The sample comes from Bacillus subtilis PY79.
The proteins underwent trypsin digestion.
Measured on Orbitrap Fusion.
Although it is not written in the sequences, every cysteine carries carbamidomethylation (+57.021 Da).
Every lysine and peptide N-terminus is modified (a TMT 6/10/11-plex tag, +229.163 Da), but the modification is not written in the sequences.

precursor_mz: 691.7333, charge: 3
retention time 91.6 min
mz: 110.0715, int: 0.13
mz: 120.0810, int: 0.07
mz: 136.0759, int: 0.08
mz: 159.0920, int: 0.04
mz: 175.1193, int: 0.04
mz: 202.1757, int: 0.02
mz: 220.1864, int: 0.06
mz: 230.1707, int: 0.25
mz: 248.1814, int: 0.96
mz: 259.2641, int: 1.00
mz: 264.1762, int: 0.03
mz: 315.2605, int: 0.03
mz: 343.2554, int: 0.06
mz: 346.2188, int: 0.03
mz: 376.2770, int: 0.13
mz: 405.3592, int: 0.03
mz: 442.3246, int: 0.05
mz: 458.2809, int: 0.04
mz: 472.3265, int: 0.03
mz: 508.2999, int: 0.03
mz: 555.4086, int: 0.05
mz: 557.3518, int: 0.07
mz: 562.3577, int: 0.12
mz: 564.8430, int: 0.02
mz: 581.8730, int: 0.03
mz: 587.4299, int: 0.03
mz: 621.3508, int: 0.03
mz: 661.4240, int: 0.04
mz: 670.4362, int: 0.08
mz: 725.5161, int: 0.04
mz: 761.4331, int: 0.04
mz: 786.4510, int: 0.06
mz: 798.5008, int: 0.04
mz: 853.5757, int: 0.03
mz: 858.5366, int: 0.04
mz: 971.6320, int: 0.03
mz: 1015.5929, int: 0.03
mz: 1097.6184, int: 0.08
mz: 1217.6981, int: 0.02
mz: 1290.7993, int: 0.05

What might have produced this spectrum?
IDVIQGNQMALVWK (99%)

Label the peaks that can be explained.
m/z 376.2770: y1
m/z 562.3577: y2
m/z 661.4240: y3
m/z 343.2554: b1
m/z 458.2809: b2
m/z 557.3518: b3
m/z 670.4362: b4
m/z 798.5008: b5
m/z 1097.6184: b8
m/z 315.2605: a1
m/z 159.0920: imm. W
m/z 230.1707: tag ion

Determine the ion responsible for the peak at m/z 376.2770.
That peak, m/z 376.2770, is y1: the last residue (K), charge 1+.

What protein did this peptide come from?
Spore coat protein I (cotI, O34656), residues 48 to 61.

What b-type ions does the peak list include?
b1, b2, b3, b4, b5 and b8.